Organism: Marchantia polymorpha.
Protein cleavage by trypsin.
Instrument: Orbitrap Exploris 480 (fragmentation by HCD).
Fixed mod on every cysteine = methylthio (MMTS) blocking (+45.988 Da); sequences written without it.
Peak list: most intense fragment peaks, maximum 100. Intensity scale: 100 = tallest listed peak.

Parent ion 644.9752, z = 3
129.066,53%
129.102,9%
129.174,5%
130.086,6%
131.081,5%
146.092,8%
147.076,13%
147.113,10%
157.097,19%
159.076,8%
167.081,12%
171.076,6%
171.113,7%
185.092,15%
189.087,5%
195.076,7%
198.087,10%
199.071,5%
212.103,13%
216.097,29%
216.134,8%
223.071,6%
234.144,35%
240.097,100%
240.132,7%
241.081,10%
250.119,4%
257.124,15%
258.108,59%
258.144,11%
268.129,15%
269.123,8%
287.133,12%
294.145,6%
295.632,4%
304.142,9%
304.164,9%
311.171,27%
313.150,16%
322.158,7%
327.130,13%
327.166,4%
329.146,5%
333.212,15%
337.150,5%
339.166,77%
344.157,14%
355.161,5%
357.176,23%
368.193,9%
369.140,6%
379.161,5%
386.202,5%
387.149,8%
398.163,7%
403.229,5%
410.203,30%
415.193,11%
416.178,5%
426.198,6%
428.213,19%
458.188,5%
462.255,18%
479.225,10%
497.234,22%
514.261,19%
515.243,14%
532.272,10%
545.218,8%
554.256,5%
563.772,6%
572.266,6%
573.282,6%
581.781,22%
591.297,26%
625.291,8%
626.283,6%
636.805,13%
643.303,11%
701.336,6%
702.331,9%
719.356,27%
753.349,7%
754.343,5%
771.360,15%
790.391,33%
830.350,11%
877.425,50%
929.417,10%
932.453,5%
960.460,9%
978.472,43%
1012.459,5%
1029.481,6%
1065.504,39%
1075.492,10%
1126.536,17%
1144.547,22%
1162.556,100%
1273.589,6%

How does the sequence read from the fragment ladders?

In neutral form, the 3+ precursor at m/z 644.9752 has a mass of 1931.904 Da.

y ladder, starting at 19.018 for water plus a proton, read from the C-terminus:
y1 147.113: +128.095 = K
y2 234.144: +87.031 = S
y3 333.212: +99.068 = V
y4 462.255: +129.043 = E
y5 591.297: +129.042 = E
y6 719.356: +128.059 = Q
y7 790.391: +71.035 = A
y8 877.425: +87.034 = S
y9 978.472: +101.047 = T
y10 1065.504: +87.032 = S
y11 1162.556: +97.052 = P
Gap from the last y ion to MH+: 770.36 = residues left unassigned

Start at 1.007 (a proton) and follow the b series from the N-terminus:
b2 258.108: +257.101 = a mass that would fit A + W, or E + Q
b3 357.176: +99.068 = V
b4 428.213: +71.037 = A
b5 515.243: +87.030 = S
b6 643.303: +128.060 = Q
b7 771.360: +128.057 = Q

What the steps support is <gap 257.101>VASQQPSTSAQEEVSK; they leave the rest open.

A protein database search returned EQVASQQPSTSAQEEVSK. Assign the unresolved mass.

Gap 257.101 -> EQ (257.101)
The peptide's calculated mass is 1931.907 Da.

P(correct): 99%
Fragment ions: y1-H2O+ 129.102, y1-NH3+ 130.086, internal-AS-CO 131.081, y1+ 147.113, internal-PS-CO 157.097, internal-AS 159.076, internal-PS-H2O 167.081, internal-ST-H2O 171.076, internal-VA 171.113, internal-PS 185.092, internal-ST 189.087, internal-SQ-H2O 198.087, internal-SQ 216.097, y2-H2O+ 216.134, y2+ 234.144, b2-H2O+ 240.097, internal-VAS-H2O 240.132, b2-NH3+ 241.081, internal-QQ 257.124, b2+ 258.108, internal-VAS 258.144, internal-ASQ-H2O 269.123, internal-ASQ 287.133, internal-QPS 313.150, internal-AQE 329.146, y3+ 333.212, b3-H2O+ 339.166, internal-SQQ 344.157, b3+ 357.176, internal-QEE-H2O 369.140, internal-QVAS 386.202, internal-QEE 387.149, b4-H2O+ 410.203, internal-ASQQ 415.193, internal-SAQE 416.178, b4+ 428.213, internal-AQEE 458.188, y4+ 462.255, b5-H2O+ 497.234, b5+ 515.243, internal-PSTSAQ 572.266, y5-H2O+ 573.282, y11++ 581.781, y5+ 591.297, b6-H2O+ 625.291, b6-NH3+ 626.283, y12-H2O++ 636.805, b6+ 643.303, y6-NH3+ 702.331, y6+ 719.356, y14++ 753.349, b7+ 771.360, y7+ 790.391, y8+ 877.425, y9-H2O+ 960.460, y9+ 978.472, y10+ 1065.504, y11-H2O+ 1144.547, y11+ 1162.556, y12-NH3+ 1273.589